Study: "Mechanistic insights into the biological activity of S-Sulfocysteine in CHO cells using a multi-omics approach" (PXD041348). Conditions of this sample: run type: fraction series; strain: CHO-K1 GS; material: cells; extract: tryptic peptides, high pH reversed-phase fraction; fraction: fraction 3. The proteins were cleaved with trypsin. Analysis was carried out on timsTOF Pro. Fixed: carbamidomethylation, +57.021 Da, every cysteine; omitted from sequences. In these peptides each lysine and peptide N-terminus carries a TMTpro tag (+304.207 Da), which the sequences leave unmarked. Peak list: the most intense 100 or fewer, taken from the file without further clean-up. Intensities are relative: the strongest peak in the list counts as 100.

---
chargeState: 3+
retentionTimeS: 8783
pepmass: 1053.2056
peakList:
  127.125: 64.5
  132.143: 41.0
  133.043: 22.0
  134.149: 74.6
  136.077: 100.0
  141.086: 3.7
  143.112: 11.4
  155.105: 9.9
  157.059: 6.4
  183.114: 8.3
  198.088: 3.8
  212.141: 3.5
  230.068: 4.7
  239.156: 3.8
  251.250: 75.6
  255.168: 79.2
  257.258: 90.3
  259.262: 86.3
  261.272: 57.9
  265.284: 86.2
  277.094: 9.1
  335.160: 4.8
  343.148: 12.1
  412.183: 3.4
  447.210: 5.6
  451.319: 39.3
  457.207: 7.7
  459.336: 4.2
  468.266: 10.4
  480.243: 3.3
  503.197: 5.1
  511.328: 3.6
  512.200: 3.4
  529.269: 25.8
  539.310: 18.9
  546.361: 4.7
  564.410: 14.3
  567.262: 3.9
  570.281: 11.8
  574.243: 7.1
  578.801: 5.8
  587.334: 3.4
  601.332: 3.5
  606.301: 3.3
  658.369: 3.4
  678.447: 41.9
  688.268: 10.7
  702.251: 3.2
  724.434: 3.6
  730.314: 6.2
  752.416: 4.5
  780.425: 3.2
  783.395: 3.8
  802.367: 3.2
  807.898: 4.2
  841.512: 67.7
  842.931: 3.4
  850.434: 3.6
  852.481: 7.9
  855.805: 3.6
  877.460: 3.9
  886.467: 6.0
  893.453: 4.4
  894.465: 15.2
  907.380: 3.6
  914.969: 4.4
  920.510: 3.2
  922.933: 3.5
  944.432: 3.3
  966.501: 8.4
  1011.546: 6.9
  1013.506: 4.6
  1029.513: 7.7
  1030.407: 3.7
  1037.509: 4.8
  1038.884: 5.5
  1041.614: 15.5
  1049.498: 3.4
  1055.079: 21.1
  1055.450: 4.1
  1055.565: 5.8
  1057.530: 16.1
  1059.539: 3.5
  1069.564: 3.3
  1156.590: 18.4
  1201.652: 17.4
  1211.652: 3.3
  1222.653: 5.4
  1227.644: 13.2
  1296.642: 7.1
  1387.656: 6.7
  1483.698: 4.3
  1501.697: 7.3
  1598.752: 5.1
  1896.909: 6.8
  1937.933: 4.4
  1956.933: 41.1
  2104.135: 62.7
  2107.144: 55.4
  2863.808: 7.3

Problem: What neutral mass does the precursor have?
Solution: Neutral mass = 3 × (m/z − 1.00728) = 3156.595 Da.

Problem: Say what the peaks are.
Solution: 451.32 is y(1) +K; 564.41 is y(2) +L; 678.45 is y(3) +N; 841.51 is y(4) +Y; 1041.61 is y(6) +SI; 1201.65 is y(7) +C; 601.33 is y(7) 2+; 539.31 is b(2) +YA; 780.43 is b(5) +PSG; 894.47 is b(6) +N; 1057.53 is b(7) +Y; 1156.59 is b(8) +V; 1227.64 is b(9) +A; 1387.66 is b(10) +C; 1501.70 is b(12) +GG; 1956.93 is b(16); 877.46 is y(13)-NH3 2+; 1483.70 is b(12)-H2O; 511.33 is a(2); 133.04 is C(cam) immonium; 136.08 is Y immonium; 127.13 is reporter ion; 132.14 is reporter ion; 134.15 is reporter ion

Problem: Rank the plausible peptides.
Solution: YAPSGNYVACGGLDNICSIYNLK
Confidence: very strong